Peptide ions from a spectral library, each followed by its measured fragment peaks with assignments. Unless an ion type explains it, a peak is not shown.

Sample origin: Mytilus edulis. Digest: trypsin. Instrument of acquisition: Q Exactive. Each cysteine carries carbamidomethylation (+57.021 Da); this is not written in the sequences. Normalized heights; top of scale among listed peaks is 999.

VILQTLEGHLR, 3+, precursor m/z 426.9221
- 825.455	999 y7
- 185.164	864 a2
- 482.282	572 y4
- 611.323	554 y5
- 724.406	397 y6
- 187.143	323 int(TL-28)
- 175.118	318 y1
- 242.149	285 int(LQ)
- 213.159	241 b2
- 468.750	231 y8-17^2
- 468.255	194 y8-18^2
- 101.071	177 immonium Q
- 953.513	159 y8
- 936.490	137 y8-17
- 288.202	120 y2
- 215.139	117 int(TL)
- 325.185	88 int(LQT-18)
- 110.071	81 immonium H
- 343.196	73 int(LQT)
- 425.261	69 y3
- 808.429	65 y7-17
- 102.055	58 immonium E
- 807.440	52 y7-18
- 158.092	51 y1-17
- 195.089	51 int(GH)
- 404.222	47 y7-18^2
- 594.300	46 y5-17
- 465.259	43 y4-17
- 297.160	42 y5-18^2
Chance of being right: 0.99

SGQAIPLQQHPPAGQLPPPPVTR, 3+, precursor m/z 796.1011
- 1326.744	999 y13
- 966.031	720 y18^2 13C
- 763.442	712 y7
- 344.155	612 b4
- 273.117	456 b3
- 965.534	436 y18^2
- 604.317	371 int(PLQQH)
- 663.875	321 y13^2
- 1229.688	180 y12
- 467.260	142 int(PLQQ)
- 666.393	141 y6
- 569.342	117 y5
- 339.200	99 int(PLQ)
- 1463.803	95 y14
- 457.239	95 b5
- 327.127	91 b4-17
- 429.243	88 a5
- 175.118	83 y1
- 316.159	82 a4
- 1061.605	73 y10
- 186.087	66 int(GQ)
- 701.367	65 int(PLQQHP)
- 564.310	61 int(PPAGQL)
- 472.285	56 y4
- 226.117	56 int(PAG)
- 876.533	55 y8
Chance of being right: 0.99

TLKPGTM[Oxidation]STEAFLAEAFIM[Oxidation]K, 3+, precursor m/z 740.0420
- 825.416	999 y7
- 761.418	768 y7-64
- 294.148	643 y2
- 754.381	493 y6
- 187.144	461 a2
- 625.336	400 y5
- 407.233	340 y3
- 554.300	327 y4
- 938.498	309 y8
- 1134.553	288 b11 13C
- 272.123	284 int(AEA)
- 1133.552	275 b11
- 215.139	240 b2
- 419.191	237 int(AEAF)
- 343.234	207 b3
- 403.164	207 int(PGTM[Oxidation])
- 490.301	206 y4-64
- 1085.566	199 y9
- 1280.619	190 b12
- 561.337	179 y5-64
- 230.149	173 y2-64
- 276.136	167 y2-18
- 1062.504	144 b10
- 745.389	142 b7
- 736.368	136 y6-18
Chance of being right: 0.99

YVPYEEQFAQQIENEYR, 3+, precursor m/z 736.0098
- 710.307	999 y5
- 823.393	673 y6
- 581.270	504 y4
- 235.143	489 a2
- 951.446	443 y7
- 233.128	393 int(PY-28)
- 647.270	334 int(PYEEQ)
- 338.181	331 y2
- 519.208	301 int(PYEE)
- 390.164	293 int(PYE)
- 261.122	177 int(PY)
- 175.118	176 y1
- 1062.488	156 y8-17
- 794.335	154 int(PYEEQF)
- 1079.511	142 y8
- 467.222	142 y3
- 1151.566	135 y9 13C
- 1150.565	131 y9
- 934.427	100 y7-17
- 1297.620	98 y10
- 215.138	83 int(IE-28)
- 244.092	83 int(EN)
- 226.081	77 int(EN-18)
- 243.132	77 int(IE)
- 219.113	66 int(FA)
- 158.092	63 y1-17
- 200.103	58 int(AQ)
- 197.128	50 int(VP)
Chance of being right: 0.98

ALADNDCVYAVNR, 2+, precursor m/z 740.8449
- 622.328	999 y5
- 157.133	950 a2
- 1225.517	677 y10
- 185.128	668 b2
- 1110.489	592 y9
- 881.428	557 y7
- 1296.564	541 y11
- 175.119	536 y1
- 459.266	475 y4
- 996.452	467 y8
- 136.076	458 immonium Y
- 289.159	412 y2
- 721.393	333 y6
- 230.076	237 int(DN)
- 388.228	230 y3
- 345.101	88 int(DND)
- 133.043	86 immonium C(cam)
- 371.195	84 b4
Chance of being right: 0.99